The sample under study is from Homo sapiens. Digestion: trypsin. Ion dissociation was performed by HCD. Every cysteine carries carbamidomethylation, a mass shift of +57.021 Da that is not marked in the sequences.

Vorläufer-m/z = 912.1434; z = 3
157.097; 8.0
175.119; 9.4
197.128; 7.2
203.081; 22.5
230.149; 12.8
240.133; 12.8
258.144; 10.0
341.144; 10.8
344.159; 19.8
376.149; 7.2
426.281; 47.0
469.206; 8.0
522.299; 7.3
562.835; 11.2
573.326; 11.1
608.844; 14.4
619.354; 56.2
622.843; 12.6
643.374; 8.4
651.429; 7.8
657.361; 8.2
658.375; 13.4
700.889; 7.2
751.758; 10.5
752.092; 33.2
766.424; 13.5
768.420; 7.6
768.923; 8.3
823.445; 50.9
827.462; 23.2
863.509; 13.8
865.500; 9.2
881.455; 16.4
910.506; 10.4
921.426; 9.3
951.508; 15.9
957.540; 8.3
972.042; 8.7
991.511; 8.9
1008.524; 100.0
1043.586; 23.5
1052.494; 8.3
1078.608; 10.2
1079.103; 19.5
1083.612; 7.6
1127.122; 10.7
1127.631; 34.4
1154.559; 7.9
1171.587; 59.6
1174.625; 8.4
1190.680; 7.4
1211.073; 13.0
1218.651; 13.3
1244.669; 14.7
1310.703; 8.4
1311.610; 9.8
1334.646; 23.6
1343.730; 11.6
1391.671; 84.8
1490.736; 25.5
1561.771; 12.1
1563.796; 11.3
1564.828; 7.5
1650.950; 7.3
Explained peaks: 175.12 = y1, 522.30 = y4, 619.35 = y5, 766.42 = y6, 823.45 = y7, 951.51 = y8, 1008.52 = y9, 1171.59 = y10, 1334.65 = y11, 1391.67 = y12, 1490.74 = y13, 1561.77 = y14, 157.10 = b1, 426.28 = b3, 651.43 = b5, 863.51 = b7, 1244.67 = b10, 622.84 = b10^2, 1343.73 = b11, 700.89 = b12^2, 1154.56 = y10-NH3, 376.15 = int(PDY)
Ranking:
#1 [+43.0058]-ILRPKPDYFAVGYYGQGFPSFLR (99%)
Modifications: carbamylation on the N-terminus
Formula: C132H188N32O32
Monoisotopic mass: 2733.4067 Da
Precursor error: +0.6 ppm
Intensity explained: 53%
Bonds covered: 16 of 22
From protein: Dedicator of cytokinesis protein 2 (DOCK2, Q92608)
Protein's organism: Homo sapiens
Neutral mass: 2733.408 Da